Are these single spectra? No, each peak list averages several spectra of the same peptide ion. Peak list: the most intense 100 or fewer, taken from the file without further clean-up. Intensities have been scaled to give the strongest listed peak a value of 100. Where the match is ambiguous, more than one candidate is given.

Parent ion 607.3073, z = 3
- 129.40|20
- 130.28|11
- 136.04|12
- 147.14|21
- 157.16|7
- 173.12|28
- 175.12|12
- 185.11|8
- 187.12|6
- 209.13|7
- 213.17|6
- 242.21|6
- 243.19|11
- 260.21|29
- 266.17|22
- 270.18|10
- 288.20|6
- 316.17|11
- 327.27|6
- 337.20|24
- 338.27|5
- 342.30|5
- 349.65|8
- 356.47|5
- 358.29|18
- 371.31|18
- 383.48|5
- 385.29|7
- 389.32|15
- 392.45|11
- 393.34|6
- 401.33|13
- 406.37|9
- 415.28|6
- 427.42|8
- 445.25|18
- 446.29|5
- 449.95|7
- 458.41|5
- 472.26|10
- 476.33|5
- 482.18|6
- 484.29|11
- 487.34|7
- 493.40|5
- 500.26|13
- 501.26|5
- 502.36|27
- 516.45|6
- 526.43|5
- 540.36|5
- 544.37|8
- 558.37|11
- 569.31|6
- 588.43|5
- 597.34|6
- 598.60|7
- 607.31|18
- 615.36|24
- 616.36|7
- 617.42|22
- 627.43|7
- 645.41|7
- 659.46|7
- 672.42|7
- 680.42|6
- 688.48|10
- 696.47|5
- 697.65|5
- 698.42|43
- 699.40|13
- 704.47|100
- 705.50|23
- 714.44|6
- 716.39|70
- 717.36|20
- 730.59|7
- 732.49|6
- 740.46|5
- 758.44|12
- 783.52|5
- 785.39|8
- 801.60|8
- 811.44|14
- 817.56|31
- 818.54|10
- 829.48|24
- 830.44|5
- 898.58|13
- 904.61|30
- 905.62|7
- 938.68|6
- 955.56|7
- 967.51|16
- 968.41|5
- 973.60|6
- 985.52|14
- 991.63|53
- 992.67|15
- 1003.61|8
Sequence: AGHAYDTLSSLSDIELK (99%)
Matched intensity: 56%; Bonds covered: 13 of 16; Stretches of unproven order: A1-H3, T7-L8
Peak identities:
y1 +K	147.14
y2 +L	260.21
y3 +E	389.32
y4 +I	502.36
y5 +D	617.42
y6 +S	704.47
y7 +L	817.56
y8 +S	904.61
y9 +S	991.63
b3 +AGH	266.17
b4 +A	337.20
b5 +Y	500.26
b6 +D	615.36
b8 +TL	829.48
b8++	415.28
b10 +SS	1003.61
y3-H2O	371.31
y9-H2O	973.60
b6-H2O	597.34
b7-H2O	698.42
b8-H2O	811.44
b8-H2O++	406.37
b10-H2O	985.52
b7 or b14++	716.39
imm Y	136.04
b5 iso1	501.26
b6 iso1	616.36
b7-H2O iso1	699.40
y6 iso1	705.50
y7 iso1	818.54
b8 iso1	830.44
y8 iso1	905.62
y9 iso1	992.67

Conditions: Sample species: Zea mays. The data were collected using HCD fragmentation. The fragment scans are low resolution (about ±0.5 m/z).